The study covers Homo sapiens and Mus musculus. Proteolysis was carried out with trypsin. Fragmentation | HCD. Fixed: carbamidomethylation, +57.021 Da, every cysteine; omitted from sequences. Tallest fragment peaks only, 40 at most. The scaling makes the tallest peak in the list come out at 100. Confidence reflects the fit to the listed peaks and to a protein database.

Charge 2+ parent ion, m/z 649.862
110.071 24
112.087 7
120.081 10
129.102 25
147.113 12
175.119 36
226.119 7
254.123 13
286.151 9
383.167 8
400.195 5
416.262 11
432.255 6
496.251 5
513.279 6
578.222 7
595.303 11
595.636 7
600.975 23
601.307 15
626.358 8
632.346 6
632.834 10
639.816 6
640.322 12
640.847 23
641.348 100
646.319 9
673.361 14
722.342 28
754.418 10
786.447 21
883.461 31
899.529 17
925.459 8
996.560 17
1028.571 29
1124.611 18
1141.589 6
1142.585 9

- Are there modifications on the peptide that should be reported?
  None.

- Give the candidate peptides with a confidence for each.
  {"NREILQEIQR": "firm"}

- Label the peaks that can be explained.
  112.087: imm R-NH3 | 175.119: y1 | 254.123: b2-NH3 | 286.151: y2-NH3 | 383.167: b3-NH3 | 400.195: b3 | 416.262: y3 | 496.251: b4-NH3 | 513.279: b4 | 626.358: b5 | 640.847: p-H2O++ | 641.348: p-NH3++ | 673.361: y5 | 754.418: b6 | 786.447: y6 | 883.461: b7 | 899.529: y7 | 1028.571: y8 | 1124.611: b9

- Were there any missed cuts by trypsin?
  Yes, 1: after R2.